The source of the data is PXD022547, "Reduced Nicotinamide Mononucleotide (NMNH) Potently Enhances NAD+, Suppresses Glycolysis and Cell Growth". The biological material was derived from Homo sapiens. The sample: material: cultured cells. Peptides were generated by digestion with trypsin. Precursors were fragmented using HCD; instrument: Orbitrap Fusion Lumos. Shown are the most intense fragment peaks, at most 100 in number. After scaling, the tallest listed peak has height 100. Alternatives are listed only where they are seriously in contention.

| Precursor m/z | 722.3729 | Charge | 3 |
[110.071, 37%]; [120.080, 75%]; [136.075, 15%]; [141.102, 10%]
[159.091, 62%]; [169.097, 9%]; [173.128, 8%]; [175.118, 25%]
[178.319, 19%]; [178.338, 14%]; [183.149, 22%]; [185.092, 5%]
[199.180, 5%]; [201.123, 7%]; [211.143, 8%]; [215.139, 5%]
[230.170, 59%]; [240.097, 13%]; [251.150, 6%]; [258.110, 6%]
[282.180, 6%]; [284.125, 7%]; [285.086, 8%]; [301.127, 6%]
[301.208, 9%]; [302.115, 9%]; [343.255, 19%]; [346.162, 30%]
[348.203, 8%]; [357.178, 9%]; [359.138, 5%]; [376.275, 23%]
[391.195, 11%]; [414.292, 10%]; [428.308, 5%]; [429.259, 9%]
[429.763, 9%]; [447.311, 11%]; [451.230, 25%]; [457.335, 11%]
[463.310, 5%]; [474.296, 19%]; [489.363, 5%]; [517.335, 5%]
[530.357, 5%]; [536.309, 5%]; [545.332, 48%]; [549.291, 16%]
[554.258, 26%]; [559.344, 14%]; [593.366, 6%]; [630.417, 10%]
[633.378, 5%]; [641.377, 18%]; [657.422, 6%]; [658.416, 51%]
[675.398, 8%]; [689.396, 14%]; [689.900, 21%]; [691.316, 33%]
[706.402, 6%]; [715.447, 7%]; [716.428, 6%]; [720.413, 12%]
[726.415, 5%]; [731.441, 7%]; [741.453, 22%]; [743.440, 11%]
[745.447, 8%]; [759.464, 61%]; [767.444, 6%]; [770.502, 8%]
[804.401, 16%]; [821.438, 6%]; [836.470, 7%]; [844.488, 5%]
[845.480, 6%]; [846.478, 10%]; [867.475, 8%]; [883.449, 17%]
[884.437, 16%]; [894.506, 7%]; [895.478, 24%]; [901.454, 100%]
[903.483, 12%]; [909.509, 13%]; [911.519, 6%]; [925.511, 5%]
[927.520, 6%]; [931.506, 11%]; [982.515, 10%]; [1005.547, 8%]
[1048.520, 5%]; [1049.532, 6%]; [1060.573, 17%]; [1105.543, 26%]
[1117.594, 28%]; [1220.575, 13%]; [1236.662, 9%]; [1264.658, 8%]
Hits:
1. (+229.16)-LMALTWDGFPLHYSER (99%)
Modified residues: a TMT 6/10/11-plex tag on the N-terminus
Calculated mass: 2164.0978 Da
Error: -0.4 ppm
Bonds covered: 14 of 15
Taxon: Homo sapiens
Residues whose order the peaks leave open: S14-E15
Peak assignments:
immonium H: 110.071
immonium F: 120.080
immonium Y: 136.075
immonium W: 159.091
y1: 175.118
internal-PL-CO: 183.149
internal-PL: 211.143
internal-LT: 215.139
whole tag: 230.170
internal-LH: 251.150
internal-WD: 302.115
b1: 343.255
y5++: 346.162
internal-PLH: 348.203
internal-WDG: 359.138
y3: 391.195
y7++: 451.230
b2: 474.296
a3: 517.335
b3: 545.332
y4: 554.258
b4: 658.416
y5: 691.316
b5-H2O: 741.453
b5: 759.464
y6: 804.401
y7-H2O: 883.449
y7: 901.454
y8: 1048.520
b7: 1060.573
y9: 1105.543
b8: 1117.594
y10: 1220.575
a9: 1236.662
b9: 1264.658